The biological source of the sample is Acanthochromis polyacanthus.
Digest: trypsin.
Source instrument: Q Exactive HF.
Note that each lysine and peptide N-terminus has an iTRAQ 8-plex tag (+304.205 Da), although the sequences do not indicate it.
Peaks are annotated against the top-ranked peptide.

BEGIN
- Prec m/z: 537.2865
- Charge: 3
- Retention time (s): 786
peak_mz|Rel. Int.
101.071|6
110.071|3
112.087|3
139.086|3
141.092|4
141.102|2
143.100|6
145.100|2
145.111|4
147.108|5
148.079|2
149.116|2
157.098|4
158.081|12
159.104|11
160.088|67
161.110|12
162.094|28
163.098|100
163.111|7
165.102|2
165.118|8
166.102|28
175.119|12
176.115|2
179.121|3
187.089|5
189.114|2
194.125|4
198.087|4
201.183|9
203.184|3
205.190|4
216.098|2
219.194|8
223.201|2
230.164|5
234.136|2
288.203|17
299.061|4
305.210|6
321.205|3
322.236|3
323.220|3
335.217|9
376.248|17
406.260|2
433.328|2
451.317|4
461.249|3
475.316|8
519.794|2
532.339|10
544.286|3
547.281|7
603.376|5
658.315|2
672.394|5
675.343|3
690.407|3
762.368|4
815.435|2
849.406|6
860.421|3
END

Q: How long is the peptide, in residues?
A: The peptide has 14 residues.

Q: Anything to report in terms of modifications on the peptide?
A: No, none to report.

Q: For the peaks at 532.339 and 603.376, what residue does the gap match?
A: Observed 71.037, residue mass 71.037, matched to alanine (A).

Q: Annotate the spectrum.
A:
y1	175.119
y2	288.203
y5	547.281
y6	675.343
y7	762.368
y8	849.406
b1	376.248
b2	475.316
b3	532.339
b4	603.376
b5	690.407
y6-NH3	658.315
b5-H2O	672.394
immonium Q	101.071
immonium R-NH3	112.087
whole tag	305.210

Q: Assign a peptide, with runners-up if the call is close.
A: AVGASASSQGSDLR
Certainty: 0.99

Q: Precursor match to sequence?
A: The m/z calculates to 537.2864, so the error is +0.2 ppm.

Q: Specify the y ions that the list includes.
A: y1, y2, y5, y6, y7 and y8.

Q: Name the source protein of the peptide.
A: 3-phosphoinositide-dependent protein kinase 1 (A0A3Q1FNH2), residues 61 to 74.

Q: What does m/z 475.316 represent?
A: For m/z 475.316, the assignment is b2: the first 2 residues (AV), charge 1+.